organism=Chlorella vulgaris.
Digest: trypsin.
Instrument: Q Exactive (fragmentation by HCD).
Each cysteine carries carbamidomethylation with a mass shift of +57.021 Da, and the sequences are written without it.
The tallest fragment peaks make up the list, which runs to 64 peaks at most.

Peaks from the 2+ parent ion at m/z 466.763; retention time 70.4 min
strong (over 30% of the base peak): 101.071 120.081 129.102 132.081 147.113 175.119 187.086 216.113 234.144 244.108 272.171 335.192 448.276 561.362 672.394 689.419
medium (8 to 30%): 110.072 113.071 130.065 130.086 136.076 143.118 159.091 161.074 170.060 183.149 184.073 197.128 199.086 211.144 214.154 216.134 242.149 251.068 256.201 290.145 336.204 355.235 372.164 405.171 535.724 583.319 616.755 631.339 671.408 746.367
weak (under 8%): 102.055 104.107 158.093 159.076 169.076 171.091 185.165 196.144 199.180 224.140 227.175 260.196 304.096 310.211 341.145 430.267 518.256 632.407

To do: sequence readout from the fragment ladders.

The 2+ precursor at m/z 466.763 corresponds to a neutral mass of 931.511 Da.

Take water plus a proton (19.018) as the start and read the y series from the C-terminus:
y1 147.113: +128.095 = K
y2 234.144: +87.031 = S
y3 335.192: +101.048 = T
y4 448.276: +113.084 = L/I
y5 561.362: +113.086 = L/I
y6 689.419: +128.057 = Q
Spacing between the final y ion and MH+: 243.10 = perhaps D + Q, or E + N, or G + W (order unknown)

b ladder as read from the N-terminus, with a proton (1.007) as the base:
b2 244.108: +243.101 = perhaps D + Q, or E + N, or G + W (order unknown)
b3 372.164: +128.056 = Q

These steps get as far as [243.101]QLLTSK, leaving the gaps open. Leu and Ile weigh the same, so both are written L.

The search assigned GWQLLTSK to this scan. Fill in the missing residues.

Gap 243.101 -> GW (243.101)
Peptide mass: 931.513 Da (calculated).

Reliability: 99%
Peaks accounted for:
101.07	imm. Q
129.10	y1-H2O
130.09	y1-NH3
147.11	y1
159.09	imm. W
216.11	a2
216.13	y2-H2O
234.14	y2
244.11	b2
335.19	y3
336.20	y6-H2O^2
355.24	internal QLL
372.16	b3
430.27	y4-H2O
448.28	y4
561.36	y5
671.41	y6-H2O
672.39	y6-NH3
689.42	y6